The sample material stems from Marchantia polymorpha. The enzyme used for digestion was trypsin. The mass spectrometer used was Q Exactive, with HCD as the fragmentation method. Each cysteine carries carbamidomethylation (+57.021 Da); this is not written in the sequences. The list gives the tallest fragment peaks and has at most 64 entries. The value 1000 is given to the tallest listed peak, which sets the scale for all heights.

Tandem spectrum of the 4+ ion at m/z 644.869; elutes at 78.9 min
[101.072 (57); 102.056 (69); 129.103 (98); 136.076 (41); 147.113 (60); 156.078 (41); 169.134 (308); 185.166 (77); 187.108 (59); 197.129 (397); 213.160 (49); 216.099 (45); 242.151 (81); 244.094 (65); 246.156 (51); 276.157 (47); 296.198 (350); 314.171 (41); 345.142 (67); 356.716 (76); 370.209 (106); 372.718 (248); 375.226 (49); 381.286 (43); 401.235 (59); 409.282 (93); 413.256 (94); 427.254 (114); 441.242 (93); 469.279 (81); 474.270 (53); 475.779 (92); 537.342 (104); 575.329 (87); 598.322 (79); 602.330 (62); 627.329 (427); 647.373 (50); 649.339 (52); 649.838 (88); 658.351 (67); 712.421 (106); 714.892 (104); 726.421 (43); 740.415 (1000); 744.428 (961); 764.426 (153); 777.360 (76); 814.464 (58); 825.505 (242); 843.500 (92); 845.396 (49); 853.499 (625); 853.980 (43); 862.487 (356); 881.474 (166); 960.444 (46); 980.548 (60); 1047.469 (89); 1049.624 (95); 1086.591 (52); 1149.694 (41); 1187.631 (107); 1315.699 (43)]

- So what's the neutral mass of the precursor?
  From (m/z − 1.00728) × 4 we get 2575.447 Da.

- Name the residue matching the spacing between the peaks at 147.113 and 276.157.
  The match is glutamate (E): gap 129.044, residue mass 129.043.

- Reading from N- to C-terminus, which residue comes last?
  Lysine, symbol K.

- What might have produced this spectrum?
  LMRPEIIPVVIQTNEVPSGKVEK
Chance of being right: 0.99

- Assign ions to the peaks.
  * 147.11 = y1+
* 276.16 = y2+
* 375.23 = y3+
* 647.37 = y6+
* 744.43 = y7+
* 372.72 = y7++
* 843.50 = y8+
* 1086.59 = y10+
* 1187.63 = y11+
* 1315.70 = y12+
* 658.35 = y12++
* 714.89 = y13++
* 764.43 = y14++
* 862.49 = y16++
* 575.33 = y16+++
* 401.24 = b3+
* 627.33 = b5+
* 314.17 = b5++
* 740.42 = b6+
* 853.50 = b7+
* 427.25 = b7++
* 475.78 = b8++
* 1049.62 = b9+
* 129.10 = y1-H2O+
* 726.42 = y7-H2O+
* 649.34 = y12-H2O++
* 649.84 = y12-NH3++
* 853.98 = y16-NH3++
* 712.42 = a6+
* 825.51 = a7+
* 169.13 = int PV-CO
* 185.17 = int VI-CO
* 197.13 = int PV
* 213.16 = int VI
* 216.10 = int TN
* 242.15 = int IQ
* 244.09 = int NE
* 296.20 = int PVV
* 345.14 = int TNE
* 370.21 = int PSGK
* 409.28 = int IPVV
* 469.28 = int PSGKV
* 537.34 = int PVVIQ
* 598.32 = int PSGKVE
* 101.07 = Q immonium
* 102.06 = E immonium

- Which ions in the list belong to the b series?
  b3, b5, b6, b7, b8 and b9.

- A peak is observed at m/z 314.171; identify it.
  mz=314.171; ion=b5++; description=the first 5 residues (LMRPE), charge 2+

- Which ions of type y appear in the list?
  y1, y2, y3, y6, y7, y8, y10, y11, y12, y13, y14 and y16.